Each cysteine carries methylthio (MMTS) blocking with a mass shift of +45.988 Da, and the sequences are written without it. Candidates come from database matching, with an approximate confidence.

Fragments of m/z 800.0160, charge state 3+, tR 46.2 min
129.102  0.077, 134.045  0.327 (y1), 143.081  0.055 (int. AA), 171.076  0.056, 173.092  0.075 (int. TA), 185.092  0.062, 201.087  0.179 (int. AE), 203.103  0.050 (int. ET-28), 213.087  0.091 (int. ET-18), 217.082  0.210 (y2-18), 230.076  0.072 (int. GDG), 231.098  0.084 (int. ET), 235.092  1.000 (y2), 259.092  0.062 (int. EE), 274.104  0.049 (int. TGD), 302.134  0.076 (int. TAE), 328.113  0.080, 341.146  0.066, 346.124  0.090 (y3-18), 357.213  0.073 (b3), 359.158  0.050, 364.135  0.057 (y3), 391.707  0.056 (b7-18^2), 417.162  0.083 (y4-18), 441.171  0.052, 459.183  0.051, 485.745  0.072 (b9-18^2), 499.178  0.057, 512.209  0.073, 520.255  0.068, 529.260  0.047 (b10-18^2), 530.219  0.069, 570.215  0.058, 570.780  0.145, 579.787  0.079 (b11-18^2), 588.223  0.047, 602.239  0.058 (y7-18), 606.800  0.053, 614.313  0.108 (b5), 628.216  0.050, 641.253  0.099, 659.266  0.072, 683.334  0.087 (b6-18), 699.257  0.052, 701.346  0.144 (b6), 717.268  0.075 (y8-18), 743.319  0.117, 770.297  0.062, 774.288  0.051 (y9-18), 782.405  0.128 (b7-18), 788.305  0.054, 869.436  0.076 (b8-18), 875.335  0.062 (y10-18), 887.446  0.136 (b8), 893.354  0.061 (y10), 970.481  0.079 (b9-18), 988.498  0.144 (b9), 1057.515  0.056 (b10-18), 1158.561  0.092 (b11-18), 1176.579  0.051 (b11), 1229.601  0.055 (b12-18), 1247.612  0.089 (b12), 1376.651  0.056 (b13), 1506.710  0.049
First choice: KEVEQSVSTSTAEETGDGGAAETD
How sure: secure
PTMs: none | Chemical formula: C94H152N26O47 | Mass error: -1.7 ppm | Intensity explained: 74% | Bonds covered: 12 of 23 | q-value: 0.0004 | Protein match: DEK-C domain-containing protein (AXG93_2958s1190, A0A176VFR9) | Taxon: Marchantia polymorpha | Order not shown by the fragments: K1-V3, E4-Q5, V7-S8, S10-T11, T15-A21

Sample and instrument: The sample derives from Marchantia polymorpha. Proteolytic enzyme: trypsin. Acquisition details: instrument Orbitrap Exploris 480, fragmentation HCD.